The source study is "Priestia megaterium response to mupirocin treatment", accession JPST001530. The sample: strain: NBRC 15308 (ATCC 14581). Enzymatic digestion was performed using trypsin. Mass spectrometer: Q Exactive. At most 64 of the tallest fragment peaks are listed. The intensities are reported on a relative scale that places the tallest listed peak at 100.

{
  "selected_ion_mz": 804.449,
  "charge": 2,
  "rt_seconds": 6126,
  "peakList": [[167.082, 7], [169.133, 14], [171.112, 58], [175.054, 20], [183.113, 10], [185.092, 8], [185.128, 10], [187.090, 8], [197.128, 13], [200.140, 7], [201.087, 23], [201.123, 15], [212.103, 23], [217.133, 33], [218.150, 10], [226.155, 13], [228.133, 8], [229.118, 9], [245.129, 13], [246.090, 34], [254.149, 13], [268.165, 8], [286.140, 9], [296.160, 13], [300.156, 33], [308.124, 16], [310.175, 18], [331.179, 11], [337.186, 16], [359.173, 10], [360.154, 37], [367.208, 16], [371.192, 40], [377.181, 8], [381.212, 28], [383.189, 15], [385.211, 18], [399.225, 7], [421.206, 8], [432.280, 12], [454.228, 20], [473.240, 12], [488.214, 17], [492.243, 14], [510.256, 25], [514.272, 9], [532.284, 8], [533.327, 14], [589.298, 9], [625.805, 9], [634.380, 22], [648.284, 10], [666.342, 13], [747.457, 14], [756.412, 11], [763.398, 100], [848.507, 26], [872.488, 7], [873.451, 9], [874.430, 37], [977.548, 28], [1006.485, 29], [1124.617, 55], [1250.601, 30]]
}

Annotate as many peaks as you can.
y2 at 218.150, y4 at 432.280, y5 at 533.327, y6 at 634.380, y7 at 747.457, y8 at 848.507, y9 at 977.548, y10 at 1124.617, b2 at 171.112, b3 at 300.156, b4 at 371.192, y2-H2O at 200.140, y2-NH3 at 201.123

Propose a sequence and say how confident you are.
* AVEALFETITTTLAK (confident)
Likely also present: ACAISGYLLGVNPFDQPGVEAYK, 3+, precursor 804.74. Ions: b2 at 175.054, b3 at 246.090, y2 at 310.175, b4 at 359.173, y3 at 381.212, y4 at 510.256, y6 at 666.342, y7 at 763.398, y9 at 1006.485, y11 at 1250.601